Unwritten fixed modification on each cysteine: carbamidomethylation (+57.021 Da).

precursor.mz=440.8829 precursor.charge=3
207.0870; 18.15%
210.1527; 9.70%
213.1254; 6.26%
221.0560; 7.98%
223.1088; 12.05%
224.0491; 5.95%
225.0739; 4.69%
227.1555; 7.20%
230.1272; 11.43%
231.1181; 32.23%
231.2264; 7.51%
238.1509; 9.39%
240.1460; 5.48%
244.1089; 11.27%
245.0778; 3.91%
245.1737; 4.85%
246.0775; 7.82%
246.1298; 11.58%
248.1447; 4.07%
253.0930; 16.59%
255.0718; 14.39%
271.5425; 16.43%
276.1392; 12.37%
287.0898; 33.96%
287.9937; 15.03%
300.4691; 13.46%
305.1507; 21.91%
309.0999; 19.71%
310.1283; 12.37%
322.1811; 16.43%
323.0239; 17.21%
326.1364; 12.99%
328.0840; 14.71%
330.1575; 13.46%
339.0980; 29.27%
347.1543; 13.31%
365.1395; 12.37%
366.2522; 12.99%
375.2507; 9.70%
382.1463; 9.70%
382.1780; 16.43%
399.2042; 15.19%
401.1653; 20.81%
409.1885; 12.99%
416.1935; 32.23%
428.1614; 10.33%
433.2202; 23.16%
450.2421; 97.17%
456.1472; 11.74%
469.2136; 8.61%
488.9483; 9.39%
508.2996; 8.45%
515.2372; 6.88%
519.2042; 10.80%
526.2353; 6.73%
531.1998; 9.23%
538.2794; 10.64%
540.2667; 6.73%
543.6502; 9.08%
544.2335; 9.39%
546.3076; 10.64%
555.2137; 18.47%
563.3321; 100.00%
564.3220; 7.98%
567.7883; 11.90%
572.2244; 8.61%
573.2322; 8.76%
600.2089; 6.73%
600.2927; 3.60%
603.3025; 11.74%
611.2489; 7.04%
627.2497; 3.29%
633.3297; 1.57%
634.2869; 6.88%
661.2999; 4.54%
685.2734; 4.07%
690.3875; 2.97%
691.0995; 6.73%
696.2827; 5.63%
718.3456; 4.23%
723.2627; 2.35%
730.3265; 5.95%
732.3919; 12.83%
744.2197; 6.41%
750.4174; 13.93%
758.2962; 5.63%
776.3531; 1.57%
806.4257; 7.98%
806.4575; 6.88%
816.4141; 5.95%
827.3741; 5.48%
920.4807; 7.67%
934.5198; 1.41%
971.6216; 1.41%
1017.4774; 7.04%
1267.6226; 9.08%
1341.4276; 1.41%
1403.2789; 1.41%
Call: DGIDNGWIQFR [99%]
Mods: none
Monoisotopic mass: 1319.6258 Da
Precursor mass error: +0.8 ppm
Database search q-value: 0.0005
Source protein: Acyl-coenzyme A oxidase (POX1, P13711)
Protein positions: 283-293
Taxon: Saccharomyces cerevisiae
Observed mass: 1319.627 Da
Order not fixed by the main ion series: G2-D4, F10-R11
Annotated peaks: y2 at 322.1811 | b4 at 401.1653 | y3-17 at 433.2202 | y3 at 450.2421 | a6 at 544.2335 | y4-17 at 546.3076 | b6-17 at 555.2137 | y4 at 563.3321 | b6 at 572.2244 | y10^2 at 603.3025 | y5-17 at 732.3919 | b7 at 758.2962 | y6 at 806.4257 | y7 at 920.4807 | y8-18 at 1017.4774

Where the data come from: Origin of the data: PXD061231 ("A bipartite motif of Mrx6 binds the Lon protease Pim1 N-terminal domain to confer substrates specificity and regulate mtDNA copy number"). The sample is from Saccharomyces cerevisiae. Conditions of this sample: material: mitochondria. The proteins had been digested by trypsin. MS/MS acquired on impact II. The peak lists were processed by MaxQuant, which moves fragments of known charge to their 1+ m/z.